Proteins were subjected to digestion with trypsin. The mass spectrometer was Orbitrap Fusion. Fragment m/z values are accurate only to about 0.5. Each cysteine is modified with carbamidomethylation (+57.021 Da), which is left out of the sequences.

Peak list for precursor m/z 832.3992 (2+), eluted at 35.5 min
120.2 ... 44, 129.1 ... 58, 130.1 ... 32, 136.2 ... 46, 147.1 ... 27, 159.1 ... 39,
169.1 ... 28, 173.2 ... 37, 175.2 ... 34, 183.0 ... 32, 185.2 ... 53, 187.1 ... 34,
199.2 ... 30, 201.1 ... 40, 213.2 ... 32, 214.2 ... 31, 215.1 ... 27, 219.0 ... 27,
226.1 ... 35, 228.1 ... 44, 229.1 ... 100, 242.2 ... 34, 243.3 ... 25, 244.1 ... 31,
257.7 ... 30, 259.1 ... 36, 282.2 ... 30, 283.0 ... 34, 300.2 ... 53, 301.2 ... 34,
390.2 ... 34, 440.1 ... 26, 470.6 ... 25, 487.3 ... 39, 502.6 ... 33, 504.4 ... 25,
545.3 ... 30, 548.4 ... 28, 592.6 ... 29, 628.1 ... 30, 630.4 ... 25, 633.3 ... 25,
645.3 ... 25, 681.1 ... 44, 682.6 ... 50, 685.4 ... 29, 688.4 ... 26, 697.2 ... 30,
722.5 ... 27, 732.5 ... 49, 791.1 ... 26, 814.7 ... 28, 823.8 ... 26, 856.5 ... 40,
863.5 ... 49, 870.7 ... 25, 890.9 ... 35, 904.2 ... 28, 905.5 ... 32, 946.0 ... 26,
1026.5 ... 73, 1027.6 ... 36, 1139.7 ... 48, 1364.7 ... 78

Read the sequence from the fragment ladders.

The 2+ precursor ion, m/z 832.3992, has neutral mass 1662.784 Da.

Take water plus a proton (19.018) as the start and read the y series from the C-terminus:
y1 147.1: +128.1 = K/Q
y2 244.1: +97.0 = P
y4 487.3: +243.2 = a mass that would fit D + K/Q, or E + N, or G + W, or R + S
y6 645.3: +158.0 = a mass that would fit A + S, or G + T
y7 732.5: +87.2 = S
y8 863.5: +131.0 = M
y9 1026.5: +163.0 = Y
y10 1139.7: +113.2 = L/I
y12 1364.7: +225.0 = a mass that would fit K/Q + P
MH+ exceeds the last y ion by 299.1, corresponding to a mass that would fit L/I + W

Here is the b series, read from the N-terminus and starting from a proton (1.007):
b2 229.1: +228.1 = a mass that would fit D + L/I, or E + V, or M + P, or N + N
b3 300.2: +71.1 = A

Partial sequence: <gap 228.1>A<gap 225.0>LYMS<gap 158.0><gap 243.2>P(K/Q). Any L could be I.

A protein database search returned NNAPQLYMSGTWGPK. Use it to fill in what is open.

228.1 Da is NN, whose residues add up to 228.086.
225.0 Da is PQ, whose residues add up to 225.111.
158.0 Da is GT, whose residues add up to 158.069.
243.2 Da is WG, whose residues add up to 243.101.
Its calculated mass is 1662.782 Da, and the precursor gives 1662.784.

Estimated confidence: 99%
What each peak is:
  129.1 y1-H2O
  136.2 immonium Y
  147.1 y1
  159.1 immonium W
  201.1 a2
  229.1 b2
  244.1 y2
  282.2 b3-H2O
  300.2 b3
  487.3 y4
  645.3 y6
  732.5 y7
  823.8 precursor-H2O²⁺
  863.5 y8
  1026.5 y9
  1027.6 y9 isotope
  1139.7 y10
  1364.7 y12